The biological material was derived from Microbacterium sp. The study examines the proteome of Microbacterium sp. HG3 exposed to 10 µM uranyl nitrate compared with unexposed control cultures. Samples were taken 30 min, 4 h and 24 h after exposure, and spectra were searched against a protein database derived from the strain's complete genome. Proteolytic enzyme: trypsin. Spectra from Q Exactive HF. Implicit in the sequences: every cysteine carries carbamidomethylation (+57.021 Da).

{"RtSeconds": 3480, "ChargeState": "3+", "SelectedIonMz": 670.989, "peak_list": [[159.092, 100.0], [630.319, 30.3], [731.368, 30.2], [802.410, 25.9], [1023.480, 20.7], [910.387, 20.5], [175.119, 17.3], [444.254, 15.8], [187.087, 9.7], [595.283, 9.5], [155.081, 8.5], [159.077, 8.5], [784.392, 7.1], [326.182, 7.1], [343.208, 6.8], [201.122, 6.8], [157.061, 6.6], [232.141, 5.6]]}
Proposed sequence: TDQHLAEDLWATGETPAR (confidence 99%)
Mods: none; Theoretical neutral mass: 2009.9443 Da; Intensity explained: 89%; Cleavages seen: 9 of 17; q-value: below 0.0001
Peak annotations: 159.09 is W immonium; 630.32 is y6; 731.37 is y7; 802.41 is y8; 1023.48 is b9; 910.39 is b8; 175.12 is y1; 444.25 is y4; 595.28 is b5; 159.08 is TG internal; 784.39 is y8-H2O; 326.18 is y3-NH3; 343.21 is y3